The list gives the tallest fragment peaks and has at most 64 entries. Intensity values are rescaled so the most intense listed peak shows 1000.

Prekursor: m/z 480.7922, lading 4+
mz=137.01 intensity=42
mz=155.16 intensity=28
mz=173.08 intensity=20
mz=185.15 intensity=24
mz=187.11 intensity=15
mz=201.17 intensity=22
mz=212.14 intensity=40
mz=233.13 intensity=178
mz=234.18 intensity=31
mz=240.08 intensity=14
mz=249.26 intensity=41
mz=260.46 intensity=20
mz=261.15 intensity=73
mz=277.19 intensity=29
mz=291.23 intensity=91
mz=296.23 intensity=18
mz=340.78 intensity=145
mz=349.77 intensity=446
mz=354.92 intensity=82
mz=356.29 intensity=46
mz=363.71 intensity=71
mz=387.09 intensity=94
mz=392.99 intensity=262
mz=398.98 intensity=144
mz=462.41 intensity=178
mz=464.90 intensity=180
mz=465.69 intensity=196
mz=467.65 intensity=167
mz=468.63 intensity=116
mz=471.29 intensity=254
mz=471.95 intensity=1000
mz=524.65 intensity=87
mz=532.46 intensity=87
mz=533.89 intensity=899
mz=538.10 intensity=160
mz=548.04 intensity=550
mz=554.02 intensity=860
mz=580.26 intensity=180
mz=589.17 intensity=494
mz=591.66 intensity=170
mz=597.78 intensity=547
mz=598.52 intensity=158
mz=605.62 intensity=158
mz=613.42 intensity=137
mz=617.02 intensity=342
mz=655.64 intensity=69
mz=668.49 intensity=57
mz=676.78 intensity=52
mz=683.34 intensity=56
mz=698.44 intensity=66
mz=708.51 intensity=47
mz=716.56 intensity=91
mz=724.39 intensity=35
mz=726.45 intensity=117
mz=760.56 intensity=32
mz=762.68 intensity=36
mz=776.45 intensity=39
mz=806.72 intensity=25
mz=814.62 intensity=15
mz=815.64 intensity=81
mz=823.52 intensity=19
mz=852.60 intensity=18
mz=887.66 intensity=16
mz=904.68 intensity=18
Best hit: FIK[Label:13C(6)15N(2)]ESIQTLK[Label:13C(6)15N(2)]PVNDK[Label:13C(6)15N(2)]K[Label:13C(6)15N(2)] (very high, 99%)
PTMs: a heavy SILAC label on K3, a heavy SILAC label on K10, a heavy SILAC label on K15 and a heavy SILAC label on K16 | Molecular formula: C62[13C]24H146N14[15N]8O25 | Calculated monoisotopic mass: 1919.1397 Da | Matched intensity: 37% | From protein: 5-methyltetrahydrofolate-homocysteine methyltransferase (metH, A0A0H3KAS5) | Taxon: Staphylococcus aureus | Precursor neutral mass: 1919.140 Da | Stretches of unproven order: F1-I2, T8-K10, P11-D14
Interpreted peaks:
y1: 155.16
a2: 233.13
b2: 261.15
y2: 291.23
b6 2+: 363.71
y10 3+: 398.98
y12 3+: 465.69
y9 2+: 533.89
y14 3+: 554.02
y10 2+: 597.78
b5: 613.42
b6-H2O: 708.51
y6: 716.56
b6: 726.45
y13 2+: 762.68
b14 2+: 815.64

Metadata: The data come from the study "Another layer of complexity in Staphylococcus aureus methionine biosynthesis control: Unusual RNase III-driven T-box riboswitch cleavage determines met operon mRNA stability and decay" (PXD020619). The biological material was derived from Staphylococcus aureus subsp. aureus str. Newman. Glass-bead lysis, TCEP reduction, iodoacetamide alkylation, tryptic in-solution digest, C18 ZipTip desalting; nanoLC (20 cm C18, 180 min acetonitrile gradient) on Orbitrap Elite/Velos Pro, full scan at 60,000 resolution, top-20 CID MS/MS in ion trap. Digestion was done with trypsin. MS2 resolution: low (0.5 m/z tolerance).